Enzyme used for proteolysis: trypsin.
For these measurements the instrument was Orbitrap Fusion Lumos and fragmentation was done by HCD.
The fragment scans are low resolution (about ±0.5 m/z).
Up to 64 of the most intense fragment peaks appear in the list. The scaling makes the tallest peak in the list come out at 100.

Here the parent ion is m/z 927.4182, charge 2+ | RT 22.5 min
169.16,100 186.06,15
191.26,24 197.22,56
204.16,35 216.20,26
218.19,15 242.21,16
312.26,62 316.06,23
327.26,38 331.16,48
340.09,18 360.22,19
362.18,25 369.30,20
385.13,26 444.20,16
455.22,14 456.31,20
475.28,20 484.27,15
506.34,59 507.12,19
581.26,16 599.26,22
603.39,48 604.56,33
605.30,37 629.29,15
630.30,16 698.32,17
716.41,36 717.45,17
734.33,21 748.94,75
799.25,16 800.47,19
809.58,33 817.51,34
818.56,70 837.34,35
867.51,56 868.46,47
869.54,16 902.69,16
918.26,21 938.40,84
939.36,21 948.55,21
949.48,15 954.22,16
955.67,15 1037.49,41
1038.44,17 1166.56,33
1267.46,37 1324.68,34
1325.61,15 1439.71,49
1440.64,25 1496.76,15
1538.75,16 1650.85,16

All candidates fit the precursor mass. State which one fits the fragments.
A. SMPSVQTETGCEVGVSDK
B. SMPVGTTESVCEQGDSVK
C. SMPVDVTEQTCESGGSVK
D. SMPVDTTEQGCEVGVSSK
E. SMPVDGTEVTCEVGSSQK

Option E, SMPVDGTEVTCEVGSSQK. The number of matched b and y ions is 5 for A, 4 for B, 7 for C, 5 for D and 15 for E.

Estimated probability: 99%
Fragment annotation:
362.18	y3+ +SQK
506.34	y5+ +GS
605.30	y6+ +V
734.33	y7+ +E
837.34	y8+ +C
938.40	y9+ +T
1037.49	y10+ +V
1166.56	y11+ +E
1267.46	y12+ +T
1324.68	y13+ +G
1439.71	y14+ +D
1538.75	y15+ +V
818.56	y16++ +P
316.06	b3+ +SMP
817.51	b8+
799.25	b8-H2O+
191.26	a2+
918.26	precursor-H2O++
939.36	y9+ isotope
1038.44	y10+ isotope
1325.61	y13+ isotope
1440.64	y14+ isotope